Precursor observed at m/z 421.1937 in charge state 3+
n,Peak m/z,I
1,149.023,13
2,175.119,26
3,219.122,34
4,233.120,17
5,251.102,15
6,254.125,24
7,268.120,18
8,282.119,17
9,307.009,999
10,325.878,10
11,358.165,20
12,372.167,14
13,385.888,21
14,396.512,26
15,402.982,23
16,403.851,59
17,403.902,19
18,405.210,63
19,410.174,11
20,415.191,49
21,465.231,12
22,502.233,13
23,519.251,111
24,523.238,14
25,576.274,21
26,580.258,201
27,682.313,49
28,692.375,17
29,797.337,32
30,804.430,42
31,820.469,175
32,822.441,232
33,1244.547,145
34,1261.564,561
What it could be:
- NRH[Carbamidomethyl]DYNTER | 70%
- another sequence or form | 30%
Neutral mass: 1260.559 Da
Peak identities: 1261.564 -> p+ | 580.258 -> b4+ | 519.251 -> y4+ | 405.210 -> y3+ | 415.191 -> p-H2O+++ | 682.313 -> y5+ | 797.337 -> y6+ | 175.119 -> y1+ | 254.125 -> b2-NH3+ | 282.119 -> b4-NH3++ | 233.120 -> b3++ | 372.167 -> b5++ | 465.231 -> b3+

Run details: Sample origin: Flavobacterium johnsoniae. Experimental condition: strain: CJ1827 (streptomycin-resistant derivative of ATCC 17061); material: cell lysate; medium: Casitone Yeast Extract (CYE); extract: anti-GFP co-immunoprecipitation after DSSO cross-linking. Protein cleavage by trypsin. The experiment used Q Exactive Plus as its mass spectrometer. Multiply charged fragments may be listed at their singly charged m/z, since the data were charge-deconvoluted.